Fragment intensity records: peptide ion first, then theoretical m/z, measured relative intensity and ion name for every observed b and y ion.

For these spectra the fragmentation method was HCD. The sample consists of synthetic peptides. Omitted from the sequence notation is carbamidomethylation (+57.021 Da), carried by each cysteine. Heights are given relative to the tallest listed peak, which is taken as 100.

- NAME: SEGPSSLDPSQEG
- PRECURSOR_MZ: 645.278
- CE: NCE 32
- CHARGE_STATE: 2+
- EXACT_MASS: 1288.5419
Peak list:
• [205.082, 30] [y2]
• [217.082, 33] [b2]
• [274.103, 18] [b3]
• [333.140, 16] [y3]
• [458.188, 15] [b5]
• [517.225, 100] [y5]
• [632.252, 18] [y6]
• [658.304, 23] [b7]
• [773.331, 67] [b8]
• [957.416, 15] [b10]
• [1085.475, 15] [b11]

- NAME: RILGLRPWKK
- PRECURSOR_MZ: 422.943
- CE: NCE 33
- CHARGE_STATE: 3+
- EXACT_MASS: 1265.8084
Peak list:
• [147.113, 34] [y1]
• [270.192, 8] [b2]
• [275.208, 5] [y2]
• [279.674, 2] [y4^2+]
• [355.245, 18] [b6^2+]
• [383.277, 5] [b3]
• [403.772, 5] [b7^2+]
• [440.298, 13] [b4]
• [496.811, 32] [b8^2+]
• [499.319, 1] [y8^2+]
• [553.382, 9] [b5]
• [560.859, 100] [b9^2+]
• [709.483, 3] [b6]
• [806.536, 1] [b7]
• [884.547, 2] [y7]
• [997.631, 2] [y8]

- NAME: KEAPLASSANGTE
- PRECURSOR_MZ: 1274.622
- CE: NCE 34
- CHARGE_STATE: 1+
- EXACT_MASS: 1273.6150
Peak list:
• [258.145, 11] [b2]
• [329.182, 42] [b3]
• [420.173, 8] [y4]
• [426.235, 5] [b4]
• [539.319, 62] [b5]
• [578.242, 6] [y6]
• [610.356, 100] [b6]
• [665.274, 14] [y7]
• [697.388, 64] [b7]
• [736.311, 14] [y8]
• [784.420, 41] [b8]
• [855.457, 54] [b9]
• [946.448, 87] [y10]
• [969.500, 45] [b10]
• [1017.485, 33] [y11]
• [1026.521, 18] [b11]
• [1127.569, 26] [b12]

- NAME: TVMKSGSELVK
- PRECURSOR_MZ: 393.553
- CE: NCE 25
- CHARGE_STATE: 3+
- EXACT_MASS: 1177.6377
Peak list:
• [147.113, 12] [y1]
• [201.123, 24] [b2]
• [246.181, 5] [y2]
• [359.265, 5] [y3]
• [360.200, 2] [y7^2+]
• [424.248, 31] [y8^2+]
• [488.308, 2] [y4]
• [489.768, 100] [y9^2+]
• [539.302, 24] [y10^2+]
• [575.340, 2] [y5]
• [632.361, 9] [y6]
• [719.393, 69] [y7]
• [820.387, 1] [b8]
• [847.488, 13] [y8]

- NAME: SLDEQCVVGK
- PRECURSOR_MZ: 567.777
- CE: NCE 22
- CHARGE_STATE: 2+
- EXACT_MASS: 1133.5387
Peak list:
• [147.113, 3] [y1]
• [201.123, 48] [b2]
• [204.134, 43] [y2]
• [303.203, 19] [y3]
• [316.150, 14] [b3]
• [402.271, 5] [y4]
• [445.193, 7] [b4]
• [467.719, 16] [y8^2+]
• [524.261, 7] [y9^2+]
• [562.302, 14] [y5]
• [573.251, 4] [b5]
• [690.360, 17] [y6]
• [733.282, 2] [b6]
• [819.403, 17] [y7]
• [832.351, 6] [b7]
• [931.419, 12] [b8]
• [934.430, 100] [y8]
• [988.440, 2] [b9]

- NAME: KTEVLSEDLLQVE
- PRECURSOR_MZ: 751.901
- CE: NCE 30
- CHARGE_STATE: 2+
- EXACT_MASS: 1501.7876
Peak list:
• [148.060, 45] [y1]
• [230.150, 2] [b2]
• [247.129, 100] [y2]
• [359.193, 5] [b3]
• [375.187, 21] [y3]
• [451.727, 11] [b8^2+]
• [458.261, 17] [b4]
• [488.271, 5] [y4]
• [508.269, 19] [b9^2+]
• [564.811, 17] [b10^2+]
• [571.345, 32] [b5]
• [628.840, 14] [b11^2+]
• [658.377, 8] [b6]
• [678.374, 10] [b12^2+]
• [787.420, 11] [b7]
• [902.447, 47] [b8]
• [1015.531, 98] [b9]
• [1045.541, 1] [y9]
• [1128.615, 66] [b10]
• [1144.610, 2] [y10]
• [1256.673, 55] [b11]

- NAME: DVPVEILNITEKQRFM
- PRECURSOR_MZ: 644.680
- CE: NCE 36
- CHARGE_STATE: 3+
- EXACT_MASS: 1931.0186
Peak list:
• [150.058, 24] [y1]
• [215.103, 26] [b2]
• [297.127, 4] [y2]
• [312.155, 6] [b3]
• [355.194, 4] [y5^2+]
• [419.716, 2] [y6^2+]
• [453.228, 14] [y3]
• [526.781, 7] [y8^2+]
• [540.266, 2] [b5]
• [581.286, 19] [y4]
• [583.803, 17] [y9^2+]
• [640.345, 33] [y10^2+]
• [696.887, 26] [y11^2+]
• [709.381, 15] [y5]
• [761.408, 100] [y12^2+]
• [810.943, 44] [y13^2+]
• [838.424, 14] [y6]
• [859.469, 40] [y14^2+]
• [880.477, 2] [b8]
• [939.472, 31] [y7]
• [993.562, 2] [b9]
• [1052.556, 6] [y8]
• [1166.599, 13] [y9]
• [1279.683, 4] [y10]

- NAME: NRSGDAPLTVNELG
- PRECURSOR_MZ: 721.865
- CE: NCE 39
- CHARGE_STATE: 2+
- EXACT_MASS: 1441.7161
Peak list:
• [189.123, 9] [y2]
• [271.151, 7] [b2]
• [349.664, 27] [b7^2+]
• [358.183, 2] [b3]
• [406.206, 3] [b8^2+]
• [415.205, 1] [b4]
• [456.730, 11] [b9^2+]
• [530.232, 100] [b5]
• [601.269, 79] [b6]
• [627.807, 6] [b12^2+]
• [698.322, 3] [b7]
• [811.406, 38] [b8]
• [912.453, 29] [b9]
• [1011.522, 10] [b10]
• [1125.565, 7] [b11]
• [1254.607, 7] [b12]

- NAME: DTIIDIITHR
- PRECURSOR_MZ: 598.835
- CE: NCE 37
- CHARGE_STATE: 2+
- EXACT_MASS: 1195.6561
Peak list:
• [175.119, 20] [y1]
• [217.082, 27] [b2]
• [320.200, 1] [y5^2+]
• [330.166, 14] [b3]
• [377.714, 2] [y6^2+]
• [413.226, 20] [y3]
• [434.256, 4] [y7^2+]
• [443.250, 4] [b4]
• [526.310, 30] [y4]
• [558.277, 3] [b5]
• [639.394, 52] [y5]
• [754.421, 100] [y6]
• [867.505, 70] [y7]
• [980.589, 12] [y8]

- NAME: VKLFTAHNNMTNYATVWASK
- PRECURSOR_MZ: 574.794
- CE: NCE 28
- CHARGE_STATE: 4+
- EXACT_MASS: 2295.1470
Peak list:
• [147.113, 15] [y1]
• [228.171, 13] [b2]
• [234.145, 13] [y2]
• [295.668, 3] [y5^2+]
• [305.182, 16] [y3]
• [341.255, 4] [b3]
• [346.192, 3] [y6^2+]
• [457.899, 1] [b12^3+]
• [491.261, 47] [y4]
• [512.254, 3] [b13^3+]
• [513.280, 16] [b9^2+]
• [569.615, 8] [b15^3+]
• [570.788, 13] [y10^2+]
• [578.800, 15] [b10^2+]
• [590.330, 25] [y5]
• [629.324, 14] [b11^2+]
• [686.346, 85] [b12^2+]
• [688.344, 3] [b18^3+]
• [691.377, 100] [y6]
• [762.414, 32] [y7]
• [767.877, 32] [b13^2+]
• [803.396, 6] [b14^2+]
• [925.478, 4] [y8]
• [1025.553, 3] [b9]

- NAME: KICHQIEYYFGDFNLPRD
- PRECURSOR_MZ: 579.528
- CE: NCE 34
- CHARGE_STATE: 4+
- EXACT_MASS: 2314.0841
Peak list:
• [134.045, 14] [y1]
• [194.103, 9] [y3^2+]
• [242.186, 2] [b2]
• [250.645, 2] [y4^2+]
• [290.146, 6] [y2]
• [334.171, 5] [b5^2+]
• [381.201, 2] [y6^2+]
• [387.199, 100] [y3]
• [390.713, 5] [b6^2+]
• [455.234, 25] [b7^2+]
• [500.283, 35] [y4]
• [536.766, 55] [b8^2+]
• [539.276, 5] [b4]
• [614.326, 52] [y5]
• [618.298, 38] [b9^2+]
• [667.334, 6] [b5]
• [691.832, 8] [b10^2+]
• [720.342, 4] [b11^2+]
• [761.394, 10] [y6]
• [777.856, 18] [b12^2+]
• [780.419, 7] [b6]
• [851.390, 2] [b13^2+]
• [876.421, 4] [y7]
• [909.461, 8] [b7]
• [933.442, 5] [y8]
• [1072.524, 9] [b8]
• [1235.588, 5] [b9]